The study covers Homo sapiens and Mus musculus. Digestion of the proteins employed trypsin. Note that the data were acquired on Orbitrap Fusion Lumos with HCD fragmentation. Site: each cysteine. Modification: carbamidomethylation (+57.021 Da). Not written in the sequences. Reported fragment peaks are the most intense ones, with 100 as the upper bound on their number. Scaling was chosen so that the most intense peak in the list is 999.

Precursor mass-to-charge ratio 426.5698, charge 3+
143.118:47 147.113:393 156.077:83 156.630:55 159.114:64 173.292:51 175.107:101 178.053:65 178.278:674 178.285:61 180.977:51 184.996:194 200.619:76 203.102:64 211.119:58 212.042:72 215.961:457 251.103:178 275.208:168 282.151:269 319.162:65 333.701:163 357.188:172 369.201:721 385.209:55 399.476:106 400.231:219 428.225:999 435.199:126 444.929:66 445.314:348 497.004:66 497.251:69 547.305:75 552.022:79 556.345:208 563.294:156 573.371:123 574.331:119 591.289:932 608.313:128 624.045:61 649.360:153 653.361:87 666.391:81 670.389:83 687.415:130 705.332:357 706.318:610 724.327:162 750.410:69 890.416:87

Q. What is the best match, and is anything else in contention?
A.
  AREAYNQGLKK - 0.99

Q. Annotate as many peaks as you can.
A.
- 147.113: y1
- 211.119: b2-17
- 275.208: y2
- 357.188: b3
- 400.231: a4
- 428.225: b4
- 445.314: y4
- 556.345: y5-17
- 563.294: a5
- 573.371: y5
- 591.289: b5
- 670.389: y6-17
- 687.415: y6
- 705.332: b6
- 890.416: b8
Probably co-isolated: DYRVGDK (2+, m/z 426.71): y3 319.162, b3 435.199, y5 574.331, b6 706.318